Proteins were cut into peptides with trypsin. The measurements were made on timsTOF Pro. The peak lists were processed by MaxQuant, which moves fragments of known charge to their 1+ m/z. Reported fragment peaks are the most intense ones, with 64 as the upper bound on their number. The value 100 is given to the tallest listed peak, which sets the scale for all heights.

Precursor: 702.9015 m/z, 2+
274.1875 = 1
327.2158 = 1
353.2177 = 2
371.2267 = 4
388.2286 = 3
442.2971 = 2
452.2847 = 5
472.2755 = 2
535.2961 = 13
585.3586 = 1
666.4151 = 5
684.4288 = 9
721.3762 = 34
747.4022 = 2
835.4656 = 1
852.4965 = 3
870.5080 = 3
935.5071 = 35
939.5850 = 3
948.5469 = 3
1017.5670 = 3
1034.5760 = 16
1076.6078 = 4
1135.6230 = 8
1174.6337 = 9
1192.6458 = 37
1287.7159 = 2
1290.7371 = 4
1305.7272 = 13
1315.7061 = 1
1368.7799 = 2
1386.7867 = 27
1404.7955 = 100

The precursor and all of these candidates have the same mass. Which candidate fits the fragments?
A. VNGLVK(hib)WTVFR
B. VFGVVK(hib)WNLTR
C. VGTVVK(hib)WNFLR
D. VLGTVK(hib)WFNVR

Answer: D
Tally of matched b and y ions: 1 for A, 1 for B, 1 for C and 13 for D.

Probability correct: 90%
Annotation: y2 = 274.1875, b4-H2O = 353.2177, b4 = 371.2267, y3 = 388.2286, b5-H2O = 452.2847, internal GTVK(hib) = 472.2755, y4 = 535.2961, b6-H2O = 666.4151, b6 = 684.4288, y5 = 721.3762, b7-H2O = 852.4965, b7 = 870.5080, y6 = 935.5071, b8 = 1017.5670, y7 = 1034.5760, y8 = 1135.6230, y9-H2O = 1174.6337, y9 = 1192.6458, y10-H2O = 1287.7159, y10 = 1305.7272, precursor = 1404.7955